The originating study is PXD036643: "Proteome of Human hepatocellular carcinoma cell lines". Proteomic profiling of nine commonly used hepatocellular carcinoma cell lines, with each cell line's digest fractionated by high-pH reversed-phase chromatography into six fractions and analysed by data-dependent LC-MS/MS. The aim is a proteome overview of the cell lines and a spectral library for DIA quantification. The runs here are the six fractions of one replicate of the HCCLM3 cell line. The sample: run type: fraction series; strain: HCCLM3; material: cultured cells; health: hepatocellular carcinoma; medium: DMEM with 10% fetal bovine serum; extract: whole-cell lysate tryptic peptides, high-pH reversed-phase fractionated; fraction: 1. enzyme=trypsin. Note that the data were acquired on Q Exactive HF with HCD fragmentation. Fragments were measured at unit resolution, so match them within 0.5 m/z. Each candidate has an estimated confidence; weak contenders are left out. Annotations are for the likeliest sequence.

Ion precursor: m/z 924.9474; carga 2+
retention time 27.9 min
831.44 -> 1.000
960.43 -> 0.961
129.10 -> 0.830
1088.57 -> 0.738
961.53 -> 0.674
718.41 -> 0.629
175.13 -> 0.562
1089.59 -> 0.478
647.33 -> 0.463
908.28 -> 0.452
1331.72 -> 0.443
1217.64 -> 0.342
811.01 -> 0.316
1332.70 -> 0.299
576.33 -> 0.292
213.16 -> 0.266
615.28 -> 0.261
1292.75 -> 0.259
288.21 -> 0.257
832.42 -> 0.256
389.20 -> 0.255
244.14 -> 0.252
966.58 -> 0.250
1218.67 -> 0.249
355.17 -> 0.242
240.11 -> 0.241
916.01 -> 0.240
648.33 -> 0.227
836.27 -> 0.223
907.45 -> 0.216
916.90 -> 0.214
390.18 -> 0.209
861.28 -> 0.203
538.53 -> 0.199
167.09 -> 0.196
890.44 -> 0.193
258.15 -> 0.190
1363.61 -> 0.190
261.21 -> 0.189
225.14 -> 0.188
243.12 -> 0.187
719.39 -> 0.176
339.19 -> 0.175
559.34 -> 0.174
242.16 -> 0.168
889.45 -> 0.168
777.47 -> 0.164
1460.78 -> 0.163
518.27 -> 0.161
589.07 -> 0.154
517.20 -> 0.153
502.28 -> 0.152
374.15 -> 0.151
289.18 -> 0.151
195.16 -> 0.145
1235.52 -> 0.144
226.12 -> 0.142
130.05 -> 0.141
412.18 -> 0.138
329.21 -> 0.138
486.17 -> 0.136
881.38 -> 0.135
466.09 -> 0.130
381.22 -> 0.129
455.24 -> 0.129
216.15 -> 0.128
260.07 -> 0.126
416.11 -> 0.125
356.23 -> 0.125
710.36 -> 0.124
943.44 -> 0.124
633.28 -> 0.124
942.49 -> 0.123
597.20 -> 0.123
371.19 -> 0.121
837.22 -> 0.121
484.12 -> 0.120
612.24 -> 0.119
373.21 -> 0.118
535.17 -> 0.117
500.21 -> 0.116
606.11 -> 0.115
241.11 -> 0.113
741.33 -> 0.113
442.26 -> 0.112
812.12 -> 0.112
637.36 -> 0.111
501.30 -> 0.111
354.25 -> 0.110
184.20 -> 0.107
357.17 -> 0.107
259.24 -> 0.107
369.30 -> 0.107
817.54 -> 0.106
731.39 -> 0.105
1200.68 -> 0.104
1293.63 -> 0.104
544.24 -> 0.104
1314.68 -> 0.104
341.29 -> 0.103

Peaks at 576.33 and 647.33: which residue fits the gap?
The residue matching the gap of 71.00 is alanine (A), residue mass 71.04.

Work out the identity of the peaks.
175.13 [y1], 242.16 [b2-H2O], 243.12 [b2-NH3], 260.07 [b2], 288.21 [y2], 371.19 [b3-H2O], 389.20 [b3], 500.21 [b4-H2O], 518.27 [b4], 576.33 [y4], 615.28 [b5-NH3], 647.33 [y5], 648.33 [y5 isotope], 718.41 [y6], 719.39 [y6 isotope], 831.44 [y7], 832.42 [y7 isotope], 889.45 [b7], 916.01 [precursor-H2O++], 942.49 [y8-H2O], 943.44 [y8-NH3], 960.43 [y8], 961.53 [y8 isotope], 1088.57 [y9], 1089.59 [y9 isotope], 1217.64 [y10], 1218.67 [y10 isotope], 1314.68 [y11-NH3], 1331.72 [y11], 1332.70 [y11 isotope], 1460.78 [y12]

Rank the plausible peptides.
KMEENEKELAAC(+57.02)QLR (confident, 99%)

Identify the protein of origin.
Kinesin-1 heavy chain (KIF5B, P33176), residues 621 to 635.

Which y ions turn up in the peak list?
y1, y2, y4, y5, y6, y7, y8, y9, y10, y11 and y12.